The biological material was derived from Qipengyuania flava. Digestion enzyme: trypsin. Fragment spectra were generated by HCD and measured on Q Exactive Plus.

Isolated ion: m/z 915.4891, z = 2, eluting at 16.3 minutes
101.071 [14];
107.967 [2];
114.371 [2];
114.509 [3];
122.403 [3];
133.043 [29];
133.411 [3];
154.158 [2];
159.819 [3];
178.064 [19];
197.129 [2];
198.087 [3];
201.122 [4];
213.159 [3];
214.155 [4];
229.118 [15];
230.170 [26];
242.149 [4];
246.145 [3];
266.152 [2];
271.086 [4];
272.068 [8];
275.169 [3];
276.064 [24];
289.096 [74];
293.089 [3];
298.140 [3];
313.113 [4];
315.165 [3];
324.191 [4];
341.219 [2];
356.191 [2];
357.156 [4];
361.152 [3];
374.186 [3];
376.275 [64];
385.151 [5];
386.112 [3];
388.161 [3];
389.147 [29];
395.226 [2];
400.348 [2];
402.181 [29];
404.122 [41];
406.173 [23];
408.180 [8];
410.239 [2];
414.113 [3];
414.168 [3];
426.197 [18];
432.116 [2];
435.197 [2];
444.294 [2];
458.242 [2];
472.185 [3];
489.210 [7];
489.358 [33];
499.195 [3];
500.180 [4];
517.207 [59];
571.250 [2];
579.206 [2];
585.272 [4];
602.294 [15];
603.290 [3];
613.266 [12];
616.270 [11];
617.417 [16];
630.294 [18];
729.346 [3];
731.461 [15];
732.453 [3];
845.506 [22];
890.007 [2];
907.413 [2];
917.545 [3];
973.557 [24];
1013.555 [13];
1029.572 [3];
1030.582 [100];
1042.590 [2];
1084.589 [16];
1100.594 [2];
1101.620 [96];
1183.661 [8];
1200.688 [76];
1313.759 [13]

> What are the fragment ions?
376.275 → y1
489.358 → y2
617.417 → y3
731.461 → y4
845.506 → y5
973.557 → y7
1030.582 → y8
1101.620 → y9
1200.688 → y10
1313.759 → y11
229.118 → b2
389.147 → b3
517.207 → b4
630.294 → b5
1013.555 → y8-NH3
1084.589 → y9-NH3
1183.661 → y10-NH3
499.195 → b4-H2O
500.180 → b4-NH3
613.266 → b5-NH3
201.122 → a2
361.152 → a3
489.210 → a4
602.294 → a5
213.159 → int IV
214.155 → int QI-CO
242.149 → int QI
276.064 → int DC[Carbamidomethyl]
289.096 → int C[Carbamidomethyl]Q
341.219 → int QIV
356.191 → int NQL
402.181 → int C[Carbamidomethyl]QI
404.122 → int DC[Carbamidomethyl]Q
101.071 → imm Q
133.043 → imm C(cam)
230.170 → cleaved tag

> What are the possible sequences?
* LDC[Carbamidomethyl]QIVAGGANNQLK[TMT6plex] 0.99